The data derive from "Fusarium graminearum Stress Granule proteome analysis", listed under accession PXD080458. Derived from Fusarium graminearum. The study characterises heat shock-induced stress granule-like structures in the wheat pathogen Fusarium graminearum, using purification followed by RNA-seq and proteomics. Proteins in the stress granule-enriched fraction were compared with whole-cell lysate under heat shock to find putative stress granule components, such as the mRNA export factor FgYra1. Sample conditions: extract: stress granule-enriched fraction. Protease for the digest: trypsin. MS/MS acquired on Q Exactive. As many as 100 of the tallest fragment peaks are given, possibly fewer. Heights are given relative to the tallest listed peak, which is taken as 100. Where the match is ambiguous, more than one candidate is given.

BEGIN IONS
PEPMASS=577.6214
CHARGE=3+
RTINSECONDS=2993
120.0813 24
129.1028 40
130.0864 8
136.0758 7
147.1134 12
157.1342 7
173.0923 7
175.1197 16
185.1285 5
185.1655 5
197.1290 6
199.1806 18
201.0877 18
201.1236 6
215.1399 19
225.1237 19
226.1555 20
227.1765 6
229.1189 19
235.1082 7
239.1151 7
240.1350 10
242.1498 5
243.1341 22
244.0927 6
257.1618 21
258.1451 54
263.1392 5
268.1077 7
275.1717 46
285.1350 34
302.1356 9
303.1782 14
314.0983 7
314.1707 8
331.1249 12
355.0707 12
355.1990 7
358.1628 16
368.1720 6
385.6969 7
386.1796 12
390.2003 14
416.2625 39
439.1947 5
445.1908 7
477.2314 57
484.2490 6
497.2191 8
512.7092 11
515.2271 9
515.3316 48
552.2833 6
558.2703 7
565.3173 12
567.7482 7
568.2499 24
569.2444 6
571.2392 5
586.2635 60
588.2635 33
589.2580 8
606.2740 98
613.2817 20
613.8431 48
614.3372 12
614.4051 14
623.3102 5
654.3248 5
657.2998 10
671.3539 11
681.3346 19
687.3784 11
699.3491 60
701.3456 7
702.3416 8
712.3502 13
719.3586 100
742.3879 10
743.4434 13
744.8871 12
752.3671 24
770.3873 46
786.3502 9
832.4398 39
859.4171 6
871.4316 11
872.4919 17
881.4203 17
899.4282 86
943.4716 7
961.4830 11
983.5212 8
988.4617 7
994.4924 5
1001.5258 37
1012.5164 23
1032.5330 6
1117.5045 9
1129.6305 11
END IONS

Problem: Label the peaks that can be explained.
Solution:
| m/z | ion |
|---|---|
| 147.1134 | y1 +K |
| 275.1717 | y2 +Q |
| 390.2003 | y3 +D |
| 477.2314 | y4 +S |
| 606.2740 | y5 +E |
| 719.3586 | y6 +L |
| 832.4398 | y7 +L |
| 961.4830 | y8 +E |
| 1032.5330 | y9 +A |
| 285.1350 | b2 +FH |
| 386.1796 | b3 +T |
| 515.2271 | b4 +E |
| 586.2635 | b5 +A |
| 699.3491 | b6 +L |
| 770.3873 | b7 +A |
| 385.6969 | b7^2 |
| 899.4282 | b8 +E |
| 1012.5164 | b9 +L |
| 129.1028 | y1-18 |
| 130.0864 | y1-17 |
| 257.1618 | y2-18 |
| 258.1451 | y2-17 |
| 588.2635 | y5-18 |
| 701.3456 | y6-18 |
| 943.4716 | y8-18 |
| 368.1720 | b3-18 |
| 497.2191 | b4-18 |
| 568.2499 | b5-18 |
| 681.3346 | b6-18 |
| 752.3671 | b7-18 |
| 881.4203 | b8-18 |
| 994.4924 | b9-18 |
| 558.2703 | a5 |
| 671.3539 | a6 |
| 742.3879 | a7 |
| 871.4316 | a8 |
| 157.1342 | int. AL-28 |
| 173.0923 | int. EA-28 |
| 185.1285 | int. AL |
| 199.1806 | int. LL-28 |
| 201.0877 | int. EA |
| 215.1399 | int. EL-28 |
| 225.1237 | int. EL-18 |
| 227.1765 | int. LL |
| 239.1151 | int. HT |
| 243.1341 | int. EL |
| 244.0927 | int. DQ |
| 302.1356 | int. TEA |
| 314.1707 | int. EAL |
| 331.1249 | int. SDQ |
| 439.1947 | int. HTEA |
| 445.1908 | int. LESD |
| 120.0813 | Imm-F |

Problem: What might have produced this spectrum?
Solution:
1. FHTEALAELLESDQK (90%)

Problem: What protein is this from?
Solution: eRF1/Pelota-like N-terminal domain-containing protein (FUG_LOCUS245063, A0A4E9E874, Gibberella zeae), residues 132 to 146.

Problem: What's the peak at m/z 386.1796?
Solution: The peak at m/z 386.1796 is b3: the first 3 residues (FHT), charge 1+.

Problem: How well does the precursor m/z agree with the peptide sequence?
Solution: The m/z should be 577.6247 in theory, so the error is -5.7 ppm.